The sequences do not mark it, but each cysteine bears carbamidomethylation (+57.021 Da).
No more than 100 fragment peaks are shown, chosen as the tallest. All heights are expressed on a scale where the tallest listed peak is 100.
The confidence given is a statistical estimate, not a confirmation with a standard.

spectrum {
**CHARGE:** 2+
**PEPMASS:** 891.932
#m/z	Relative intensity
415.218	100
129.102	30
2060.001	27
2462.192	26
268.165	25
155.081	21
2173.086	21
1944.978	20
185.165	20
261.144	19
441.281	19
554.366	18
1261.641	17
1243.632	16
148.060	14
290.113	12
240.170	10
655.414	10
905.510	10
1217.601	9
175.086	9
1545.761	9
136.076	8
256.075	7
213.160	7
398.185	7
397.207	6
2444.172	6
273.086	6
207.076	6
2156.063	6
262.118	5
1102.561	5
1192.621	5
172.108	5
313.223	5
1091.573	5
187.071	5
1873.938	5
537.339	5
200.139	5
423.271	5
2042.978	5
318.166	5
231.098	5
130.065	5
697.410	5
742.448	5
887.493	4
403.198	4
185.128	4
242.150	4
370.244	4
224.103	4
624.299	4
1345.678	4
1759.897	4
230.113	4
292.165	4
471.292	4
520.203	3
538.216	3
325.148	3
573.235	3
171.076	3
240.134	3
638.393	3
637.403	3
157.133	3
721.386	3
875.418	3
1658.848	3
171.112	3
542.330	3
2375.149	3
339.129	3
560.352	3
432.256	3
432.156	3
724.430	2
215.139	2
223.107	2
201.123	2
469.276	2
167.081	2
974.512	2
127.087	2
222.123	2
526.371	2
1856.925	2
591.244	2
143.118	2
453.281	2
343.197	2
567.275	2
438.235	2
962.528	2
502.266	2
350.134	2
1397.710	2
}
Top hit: LAKQITSYGETCP[Oxidation]GLE (medium, 80%)
Observed mass: 1781.849 Da
Assignments:
ion	m/z
imm(Y)	136.076
y1	148.060
a2	157.133
b2	185.128
y2	261.144
b3	313.223
y3	318.166
internal QIT	343.197
internal YGE	350.134
internal KQI	370.244
b4-H2O	423.271
internal TCP[Oxidation]G	432.156
b4	441.281
internal KQIT	471.292
a5	526.371
b5-NH3	537.339
b5	554.366
y5-H2O	573.235
y5	591.244
b6-H2O	637.403
b6-NH3	638.393
b6	655.414
b7-H2O	724.430
b7	742.448
b8-H2O	887.493
b8	905.510
b9	962.528
b10	1091.573
b11	1192.621

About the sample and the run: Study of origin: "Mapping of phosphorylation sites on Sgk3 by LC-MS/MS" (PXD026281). In terms of species, the sample is from Homo sapiens. Sample conditions: strain: HEK 293T cells (expression host); material: purified recombinant Sgk3 protein; extract: GluC digest. Enzyme used for proteolysis: Glu-C. Which instrument? Q Exactive. Multiply charged fragments may be listed at their singly charged m/z, since the data were charge-deconvoluted.